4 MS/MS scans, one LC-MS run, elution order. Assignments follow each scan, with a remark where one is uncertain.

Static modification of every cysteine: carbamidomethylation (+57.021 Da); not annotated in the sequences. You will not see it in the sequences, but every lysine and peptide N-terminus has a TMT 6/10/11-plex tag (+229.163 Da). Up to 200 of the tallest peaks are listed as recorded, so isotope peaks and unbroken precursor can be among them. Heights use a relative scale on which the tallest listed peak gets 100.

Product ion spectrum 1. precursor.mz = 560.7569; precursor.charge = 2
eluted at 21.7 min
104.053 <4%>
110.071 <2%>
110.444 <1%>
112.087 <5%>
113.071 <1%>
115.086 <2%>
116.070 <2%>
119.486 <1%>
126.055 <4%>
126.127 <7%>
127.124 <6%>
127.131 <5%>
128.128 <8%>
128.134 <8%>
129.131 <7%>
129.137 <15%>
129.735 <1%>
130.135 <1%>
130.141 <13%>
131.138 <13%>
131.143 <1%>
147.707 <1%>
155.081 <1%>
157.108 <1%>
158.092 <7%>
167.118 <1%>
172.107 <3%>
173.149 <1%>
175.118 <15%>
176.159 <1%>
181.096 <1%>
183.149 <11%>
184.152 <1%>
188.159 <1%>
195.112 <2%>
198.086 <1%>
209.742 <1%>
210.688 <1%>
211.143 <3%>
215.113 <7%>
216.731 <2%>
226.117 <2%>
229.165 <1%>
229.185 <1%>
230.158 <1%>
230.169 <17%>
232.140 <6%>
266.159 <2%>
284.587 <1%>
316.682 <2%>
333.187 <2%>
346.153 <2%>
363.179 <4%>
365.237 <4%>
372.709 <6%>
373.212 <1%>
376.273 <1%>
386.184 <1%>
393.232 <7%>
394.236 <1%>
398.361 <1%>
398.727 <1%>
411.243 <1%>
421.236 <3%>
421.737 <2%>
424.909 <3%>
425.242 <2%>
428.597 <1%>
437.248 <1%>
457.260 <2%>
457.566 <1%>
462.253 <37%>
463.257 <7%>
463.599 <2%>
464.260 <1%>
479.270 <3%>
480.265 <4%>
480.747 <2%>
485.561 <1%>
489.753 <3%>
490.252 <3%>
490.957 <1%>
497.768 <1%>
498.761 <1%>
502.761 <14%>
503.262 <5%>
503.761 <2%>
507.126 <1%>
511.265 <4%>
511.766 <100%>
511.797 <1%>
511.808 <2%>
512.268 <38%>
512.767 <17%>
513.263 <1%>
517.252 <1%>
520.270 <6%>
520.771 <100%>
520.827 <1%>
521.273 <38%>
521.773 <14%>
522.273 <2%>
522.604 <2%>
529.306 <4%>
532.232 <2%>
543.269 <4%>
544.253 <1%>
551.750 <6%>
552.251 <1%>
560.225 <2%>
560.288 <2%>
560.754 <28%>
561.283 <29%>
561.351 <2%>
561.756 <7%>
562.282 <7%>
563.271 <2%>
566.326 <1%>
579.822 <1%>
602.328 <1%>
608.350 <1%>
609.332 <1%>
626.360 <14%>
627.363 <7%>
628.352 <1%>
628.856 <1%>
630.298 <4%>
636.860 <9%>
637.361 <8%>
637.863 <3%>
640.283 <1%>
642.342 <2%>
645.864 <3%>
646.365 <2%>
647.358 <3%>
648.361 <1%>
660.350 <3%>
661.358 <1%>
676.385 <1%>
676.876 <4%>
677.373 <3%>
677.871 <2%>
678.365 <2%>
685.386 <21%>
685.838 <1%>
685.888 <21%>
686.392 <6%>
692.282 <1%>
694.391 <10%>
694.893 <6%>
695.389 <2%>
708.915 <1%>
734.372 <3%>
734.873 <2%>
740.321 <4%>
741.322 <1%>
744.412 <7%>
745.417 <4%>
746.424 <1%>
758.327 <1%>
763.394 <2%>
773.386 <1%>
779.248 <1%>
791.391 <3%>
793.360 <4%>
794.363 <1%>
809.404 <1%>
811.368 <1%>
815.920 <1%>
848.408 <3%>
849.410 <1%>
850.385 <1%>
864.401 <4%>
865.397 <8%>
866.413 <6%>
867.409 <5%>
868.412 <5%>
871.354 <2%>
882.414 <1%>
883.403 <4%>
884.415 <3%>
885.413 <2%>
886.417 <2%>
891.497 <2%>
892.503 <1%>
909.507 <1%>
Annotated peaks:
104.053 → immonium M
112.087 → immonium R-NH3
126.127 → reporter ion
127.124 → reporter ion
127.131 → reporter ion
128.128 → reporter ion
128.134 → reporter ion
129.131 → reporter ion
129.137 → reporter ion
130.135 → reporter ion
130.141 → reporter ion
131.138 → reporter ion
131.143 → reporter ion
157.108 → y1-H2O
158.092 → y1-NH3
175.118 → y1
215.113 → y2-NH3
230.169 → whole tag
232.140 → y2
346.153 → y3-NH3
363.179 → y3
365.237 → a1
393.232 → b1
394.236 → b1 iso1
462.253 → b2-H3PO4
463.257 → b2-H3PO4 iso1
464.260 → b2-H3PO4 iso2
511.766 → p-H3PO4^2
512.268 → p-H3PO4^2 iso1
512.767 → p-H3PO4^2 iso2
532.232 → a2
543.269 → y5-H2O
544.253 → y5-NH3
551.750 → p-H2O^2
552.251 → p-H2O^2 iso1
560.754 → p^2
630.298 → y6-H3PO4
660.350 → b4-H3PO4
661.358 → b4-H3PO4 iso1
740.321 → b4-H2O
741.322 → b4-H2O iso1
758.327 → b4
791.391 → b5-H3PO4
848.408 → b6-H3PO4
849.410 → b6-H3PO4 iso1
871.354 → b5-H2O
Best match: YS(ph)PTMGR (high)
Mods: phosphorylation on S2 | Precursor error: +0.5 ppm | Source protein: Eukaryotic translation initiation factor 4 gamma 2 (eif4g2a, Q5KTT7) | Location: 388-394

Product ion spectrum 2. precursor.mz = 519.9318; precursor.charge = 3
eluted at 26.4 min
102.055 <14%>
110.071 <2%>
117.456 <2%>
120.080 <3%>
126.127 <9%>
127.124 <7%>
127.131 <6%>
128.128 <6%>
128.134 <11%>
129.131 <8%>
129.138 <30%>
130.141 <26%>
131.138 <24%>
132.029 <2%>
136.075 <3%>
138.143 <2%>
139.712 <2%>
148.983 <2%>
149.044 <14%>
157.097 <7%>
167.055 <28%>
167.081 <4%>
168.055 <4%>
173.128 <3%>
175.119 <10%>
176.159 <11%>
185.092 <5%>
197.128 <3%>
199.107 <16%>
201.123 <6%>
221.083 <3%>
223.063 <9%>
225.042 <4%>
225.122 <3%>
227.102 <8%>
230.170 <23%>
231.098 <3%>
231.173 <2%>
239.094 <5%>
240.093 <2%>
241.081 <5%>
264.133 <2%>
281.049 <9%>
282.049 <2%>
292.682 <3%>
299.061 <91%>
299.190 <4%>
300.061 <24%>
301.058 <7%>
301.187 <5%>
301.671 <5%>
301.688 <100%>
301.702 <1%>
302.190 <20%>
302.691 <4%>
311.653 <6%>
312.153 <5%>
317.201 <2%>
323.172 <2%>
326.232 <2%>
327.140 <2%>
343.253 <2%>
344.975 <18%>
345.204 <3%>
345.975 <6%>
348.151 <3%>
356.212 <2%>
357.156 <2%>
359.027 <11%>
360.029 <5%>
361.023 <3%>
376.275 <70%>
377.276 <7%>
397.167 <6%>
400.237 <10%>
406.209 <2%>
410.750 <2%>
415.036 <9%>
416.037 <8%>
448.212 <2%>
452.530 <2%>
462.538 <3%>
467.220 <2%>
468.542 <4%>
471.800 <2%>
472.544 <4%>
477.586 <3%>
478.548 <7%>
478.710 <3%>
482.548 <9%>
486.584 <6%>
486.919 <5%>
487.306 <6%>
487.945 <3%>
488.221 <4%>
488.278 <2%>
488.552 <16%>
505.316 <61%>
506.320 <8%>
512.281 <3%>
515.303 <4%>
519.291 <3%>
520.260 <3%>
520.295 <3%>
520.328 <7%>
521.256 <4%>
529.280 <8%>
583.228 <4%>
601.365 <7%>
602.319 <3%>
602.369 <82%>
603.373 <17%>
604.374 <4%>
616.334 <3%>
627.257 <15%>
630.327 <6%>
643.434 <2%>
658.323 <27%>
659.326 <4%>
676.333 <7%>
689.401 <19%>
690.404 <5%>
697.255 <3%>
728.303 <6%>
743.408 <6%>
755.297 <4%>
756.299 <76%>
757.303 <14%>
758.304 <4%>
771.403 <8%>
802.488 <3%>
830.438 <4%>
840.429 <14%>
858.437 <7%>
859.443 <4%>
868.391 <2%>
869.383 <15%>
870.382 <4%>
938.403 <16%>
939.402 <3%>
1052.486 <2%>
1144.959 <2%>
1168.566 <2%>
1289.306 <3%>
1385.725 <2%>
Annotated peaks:
102.055 → immonium E
126.127 → reporter ion
127.124 → reporter ion
127.131 → reporter ion
128.128 → reporter ion
128.134 → reporter ion
129.131 → reporter ion
129.138 → reporter ion
130.141 → reporter ion
131.138 → reporter ion
157.097 → internal-SP-CO
167.081 → internal-SP-H2O
173.128 → internal-LS-CO
185.092 → internal-SP
199.107 → internal-PE-CO
201.123 → internal-LS
227.102 → internal-PE
230.170 → whole tag
231.098 → internal-TE
231.173 → whole tag iso1
292.682 → y3-H2O^2
301.688 → y3^2
302.190 → y3^2 iso1
302.691 → y3^2 iso2
345.204 → y4^2
376.275 → y1
377.276 → y1 iso1
397.167 → b1
400.237 → b2-H3PO4
487.306 → y2-H2O
505.316 → y2
506.320 → y2 iso1
529.280 → b3-H3PO4
602.369 → y3
603.373 → y3 iso1
604.374 → y3 iso2
627.257 → b3
658.323 → b4-H3PO4
659.326 → b4-H3PO4 iso1
689.401 → y4
690.404 → y4 iso1
728.303 → a4
756.299 → b4
757.303 → b4 iso1
758.304 → b4 iso2
771.403 → b5-H3PO4
802.488 → y5
858.437 → b6-H3PO4
859.443 → b6-H3PO4 iso1
869.383 → b5
870.382 → b5 iso1
938.403 → b6-H2O
939.402 → b6-H2O iso1
Best match: S(ph)TEELSPEK (moderate); else ST(ph)EELSPEK (very low)
Source protein: Erbin isoform X1 (erbin, A0A8M2B233) | Location: 869-877

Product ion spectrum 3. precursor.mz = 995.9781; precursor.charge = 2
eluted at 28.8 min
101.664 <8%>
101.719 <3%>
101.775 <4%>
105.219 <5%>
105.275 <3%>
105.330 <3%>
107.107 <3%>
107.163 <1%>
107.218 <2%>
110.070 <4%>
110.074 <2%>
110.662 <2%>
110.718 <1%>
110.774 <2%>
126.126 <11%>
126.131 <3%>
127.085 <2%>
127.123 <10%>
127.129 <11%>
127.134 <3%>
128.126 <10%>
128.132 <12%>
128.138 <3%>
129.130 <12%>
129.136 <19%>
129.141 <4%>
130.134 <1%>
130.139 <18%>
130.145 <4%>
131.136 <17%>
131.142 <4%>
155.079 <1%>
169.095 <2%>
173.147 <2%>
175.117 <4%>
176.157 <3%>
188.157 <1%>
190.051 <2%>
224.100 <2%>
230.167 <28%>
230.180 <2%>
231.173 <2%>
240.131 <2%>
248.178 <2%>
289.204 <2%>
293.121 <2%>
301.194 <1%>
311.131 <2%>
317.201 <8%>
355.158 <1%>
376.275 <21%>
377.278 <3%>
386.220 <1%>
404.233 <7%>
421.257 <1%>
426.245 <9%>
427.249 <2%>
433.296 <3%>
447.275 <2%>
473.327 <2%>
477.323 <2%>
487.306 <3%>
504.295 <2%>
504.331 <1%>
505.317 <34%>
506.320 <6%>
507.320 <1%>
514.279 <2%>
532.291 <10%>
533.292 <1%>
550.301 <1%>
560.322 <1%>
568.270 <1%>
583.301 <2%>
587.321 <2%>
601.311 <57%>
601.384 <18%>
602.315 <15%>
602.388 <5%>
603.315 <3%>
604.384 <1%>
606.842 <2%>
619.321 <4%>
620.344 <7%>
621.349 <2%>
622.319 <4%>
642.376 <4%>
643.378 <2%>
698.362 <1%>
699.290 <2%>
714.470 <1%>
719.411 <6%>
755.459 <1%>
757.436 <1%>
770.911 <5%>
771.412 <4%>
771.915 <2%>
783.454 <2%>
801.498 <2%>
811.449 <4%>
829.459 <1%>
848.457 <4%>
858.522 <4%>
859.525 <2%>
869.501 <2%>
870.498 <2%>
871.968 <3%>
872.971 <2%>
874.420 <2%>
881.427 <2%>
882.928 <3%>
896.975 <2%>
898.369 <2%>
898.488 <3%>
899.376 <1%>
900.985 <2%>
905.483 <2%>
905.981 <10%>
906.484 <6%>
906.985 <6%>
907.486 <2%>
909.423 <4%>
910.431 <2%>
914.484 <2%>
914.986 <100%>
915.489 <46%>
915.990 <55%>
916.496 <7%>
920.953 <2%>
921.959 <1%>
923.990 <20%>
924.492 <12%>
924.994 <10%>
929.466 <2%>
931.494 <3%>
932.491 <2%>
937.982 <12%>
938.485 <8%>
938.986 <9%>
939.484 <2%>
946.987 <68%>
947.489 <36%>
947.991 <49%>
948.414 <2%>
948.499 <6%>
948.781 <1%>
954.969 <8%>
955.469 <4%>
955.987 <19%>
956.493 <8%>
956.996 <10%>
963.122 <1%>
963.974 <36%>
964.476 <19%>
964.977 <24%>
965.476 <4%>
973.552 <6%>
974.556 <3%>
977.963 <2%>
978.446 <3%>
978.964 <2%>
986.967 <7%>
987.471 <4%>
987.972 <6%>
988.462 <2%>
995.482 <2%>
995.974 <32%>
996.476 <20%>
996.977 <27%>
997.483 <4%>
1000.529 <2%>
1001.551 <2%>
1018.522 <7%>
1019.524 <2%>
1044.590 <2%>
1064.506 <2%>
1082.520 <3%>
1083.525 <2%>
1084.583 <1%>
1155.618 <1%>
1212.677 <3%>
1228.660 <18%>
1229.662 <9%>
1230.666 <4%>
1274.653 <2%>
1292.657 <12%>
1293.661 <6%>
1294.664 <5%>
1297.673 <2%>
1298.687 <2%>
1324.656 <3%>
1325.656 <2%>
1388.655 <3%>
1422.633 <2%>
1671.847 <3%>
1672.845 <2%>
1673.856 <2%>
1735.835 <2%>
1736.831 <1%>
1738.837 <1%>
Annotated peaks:
126.126 → reporter ion
126.131 → reporter ion
127.123 → reporter ion
127.129 → reporter ion
127.134 → reporter ion
128.126 → reporter ion
128.132 → reporter ion
128.138 → reporter ion
129.130 → reporter ion
129.136 → reporter ion
129.141 → reporter ion
130.134 → reporter ion
130.139 → reporter ion
130.145 → reporter ion
131.136 → reporter ion
131.142 → reporter ion
230.167 → whole tag
231.173 → whole tag iso1
289.204 → a1
317.201 → b1
376.275 → y1
377.278 → y1 iso1
386.220 → b2-H2O
404.233 → b2
487.306 → y2-H2O
504.295 → a3
505.317 → y2
506.320 → y2 iso1
507.320 → y2 iso2
514.279 → b3-H2O
532.291 → b3
533.292 → b3 iso1
601.311 → b4-H3PO4
602.315 → b4-H3PO4 iso1
603.315 → b4-H3PO4 iso2
620.344 → y3
621.349 → y3 iso1
698.362 → b5-H3PO4
699.290 → b4
719.411 → y4
811.449 → b6-H3PO4
848.457 → y5
881.427 → a6
898.488 → b7-H3PO4
909.423 → b6
910.431 → b6 iso1
931.494 → y6-CH4SO
932.491 → y6-CH4SO iso1
946.987 → p-H3PO4^2
947.489 → p-H3PO4^2 iso1
947.991 → p-H3PO4^2 iso2
948.499 → p-H3PO4^2 iso3
963.974 → p-CH4SO^2
964.476 → p-CH4SO^2 iso1
964.977 → p-CH4SO^2 iso2
965.476 → p-CH4SO^2 iso3
978.446 → b7-H2O
986.967 → p-H2O^2
987.471 → p-H2O^2 iso1
987.972 → p-H2O^2 iso2
995.974 → p^2
996.476 → p^2 iso1
996.977 → p^2 iso2
997.483 → p^2 iso3
1018.522 → y7-CH4SO
1019.524 → y7-CH4SO iso1
1064.506 → y7-H2O
1082.520 → y7
1083.525 → y7 iso1
1228.660 → y9-CH4SO
1229.662 → y9-CH4SO iso1
1230.666 → y9-CH4SO iso2
1274.653 → y9-H2O
1292.657 → y9
1293.661 → y9 iso1
1294.664 → y9 iso2
1388.655 → b11-H3PO4
1422.633 → b11-CH4SO
Best match: SSQS(ph)PISM(ox)EVDEK (very high)
Mods: phosphorylation on S4 and oxidation on M8 | Precursor error: +2.2 ppm | Source protein: M-phase phosphoprotein 8 (mphosph8, B0S768) | Location: 456-468

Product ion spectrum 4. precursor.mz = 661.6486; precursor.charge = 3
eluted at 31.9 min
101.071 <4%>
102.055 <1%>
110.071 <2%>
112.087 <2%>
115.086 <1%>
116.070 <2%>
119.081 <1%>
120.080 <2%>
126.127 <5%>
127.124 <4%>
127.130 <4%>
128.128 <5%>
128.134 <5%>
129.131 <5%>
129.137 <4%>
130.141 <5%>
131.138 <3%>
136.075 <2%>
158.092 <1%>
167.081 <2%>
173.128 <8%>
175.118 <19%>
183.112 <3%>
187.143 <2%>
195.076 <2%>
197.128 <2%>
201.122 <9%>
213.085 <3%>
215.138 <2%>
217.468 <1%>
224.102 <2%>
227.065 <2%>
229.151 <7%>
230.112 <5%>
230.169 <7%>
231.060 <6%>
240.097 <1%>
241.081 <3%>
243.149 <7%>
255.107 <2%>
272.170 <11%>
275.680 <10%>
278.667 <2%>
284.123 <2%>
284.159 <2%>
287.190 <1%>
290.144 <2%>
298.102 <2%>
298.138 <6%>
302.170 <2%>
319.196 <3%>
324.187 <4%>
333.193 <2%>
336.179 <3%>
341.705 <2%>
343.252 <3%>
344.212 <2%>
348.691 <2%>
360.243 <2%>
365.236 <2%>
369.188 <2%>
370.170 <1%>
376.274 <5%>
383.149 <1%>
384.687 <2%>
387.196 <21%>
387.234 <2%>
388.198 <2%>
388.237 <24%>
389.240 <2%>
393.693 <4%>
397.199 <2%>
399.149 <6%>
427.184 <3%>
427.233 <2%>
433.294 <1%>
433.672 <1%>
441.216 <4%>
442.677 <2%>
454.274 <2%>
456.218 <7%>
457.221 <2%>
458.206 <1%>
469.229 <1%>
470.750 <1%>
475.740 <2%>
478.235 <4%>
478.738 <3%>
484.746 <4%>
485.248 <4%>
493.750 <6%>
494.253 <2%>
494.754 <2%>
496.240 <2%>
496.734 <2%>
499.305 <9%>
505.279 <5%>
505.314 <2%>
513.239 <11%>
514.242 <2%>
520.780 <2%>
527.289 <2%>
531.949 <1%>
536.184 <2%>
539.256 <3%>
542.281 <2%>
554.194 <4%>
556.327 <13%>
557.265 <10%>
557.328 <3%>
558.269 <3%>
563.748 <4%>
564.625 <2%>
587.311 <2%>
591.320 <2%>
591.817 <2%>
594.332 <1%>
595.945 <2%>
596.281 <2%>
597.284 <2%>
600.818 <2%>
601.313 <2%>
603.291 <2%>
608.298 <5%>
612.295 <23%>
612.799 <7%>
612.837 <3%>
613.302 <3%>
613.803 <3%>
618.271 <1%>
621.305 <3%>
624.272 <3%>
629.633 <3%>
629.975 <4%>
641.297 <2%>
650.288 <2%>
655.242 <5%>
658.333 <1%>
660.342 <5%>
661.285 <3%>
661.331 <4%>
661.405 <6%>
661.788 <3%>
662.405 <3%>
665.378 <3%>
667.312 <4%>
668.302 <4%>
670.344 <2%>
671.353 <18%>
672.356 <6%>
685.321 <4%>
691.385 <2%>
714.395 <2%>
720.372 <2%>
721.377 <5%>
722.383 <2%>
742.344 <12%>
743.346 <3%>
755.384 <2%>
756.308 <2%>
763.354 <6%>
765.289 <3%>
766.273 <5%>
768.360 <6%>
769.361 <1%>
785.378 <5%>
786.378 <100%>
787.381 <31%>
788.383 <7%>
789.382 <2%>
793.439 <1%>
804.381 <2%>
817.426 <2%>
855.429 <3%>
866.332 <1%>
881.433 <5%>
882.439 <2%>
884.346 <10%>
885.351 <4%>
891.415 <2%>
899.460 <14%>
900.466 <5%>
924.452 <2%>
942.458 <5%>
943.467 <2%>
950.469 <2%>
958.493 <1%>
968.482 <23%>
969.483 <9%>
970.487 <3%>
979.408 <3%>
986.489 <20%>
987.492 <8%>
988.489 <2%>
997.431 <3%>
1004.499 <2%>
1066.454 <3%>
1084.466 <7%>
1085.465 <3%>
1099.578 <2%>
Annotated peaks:
101.071 → immonium Q
112.087 → immonium R-NH3
126.127 → reporter ion
127.124 → reporter ion
127.130 → reporter ion
128.128 → reporter ion
128.134 → reporter ion
129.131 → reporter ion
129.137 → reporter ion
130.141 → reporter ion
131.138 → reporter ion
158.092 → y1-NH3
173.128 → internal-IS-CO
175.118 → y1
183.112 → internal-IS-H2O
187.143 → internal-LT-CO
197.128 → internal-LT-H2O
201.122 → internal-IS
213.085 → internal-PD
215.138 → internal-LT
230.112 → internal-TQ
230.169 → whole tag
231.060 → internal-DD
284.123 → internal-PAD
284.159 → internal-SLT-H2O
287.190 → b1
290.144 → y2
302.170 → internal-SLT
360.243 → a2
369.188 → y3-H2O
370.170 → y3-NH3
383.149 → y6-H2O^2
387.196 → y3
388.198 → y3 iso1
388.237 → b2
389.240 → b2 iso1
393.693 → y7-H3PO4^2
399.149 → internal-PADD
433.672 → y7-H2O^2
442.677 → y7^2
456.218 → y4-H3PO4
457.221 → y4-H3PO4 iso1
493.750 → y9-H3PO4^2
494.253 → y9-H3PO4^2 iso1
494.754 → y9-H3PO4^2 iso2
536.184 → y4-H2O
554.194 → y4
556.327 → b4
557.265 → y5-H3PO4
557.328 → b4 iso1
558.269 → y5-H3PO4 iso1
655.242 → y5
671.353 → b5
672.356 → b5 iso1
685.321 → y6-H3PO4
765.289 → y6-H2O
766.273 → y6-NH3
786.378 → b6
787.381 → b6 iso1
788.383 → b6 iso2
789.382 → b6 iso3
866.332 → y7-H2O
884.346 → y7
885.351 → y7 iso1
899.460 → b7
900.466 → b7 iso1
958.493 → a8
968.482 → b8-H2O
969.483 → b8-H2O iso1
970.487 → b8-H2O iso2
986.489 → b8
987.492 → b8 iso1
988.489 → b8 iso2
997.431 → y8
1066.454 → y9-H2O
1084.466 → y9
1085.465 → y9 iso1
1099.578 → b9
Best match: GTPADDISLTQTS(ph)PDR (very high)
Mods: phosphorylation on S13 | Precursor error: +2.2 ppm | Source protein: Uncharacterized protein srcap isoform X1 (srcap, A0AC58GY09) | Location: 2616-2631

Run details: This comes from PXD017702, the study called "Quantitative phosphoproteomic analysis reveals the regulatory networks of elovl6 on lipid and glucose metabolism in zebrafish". Derived from Danio rerio. Peptides were produced with trypsin as the protease. Fragmentation was carried out by HCD, with Q Exactive Plus as the instrument.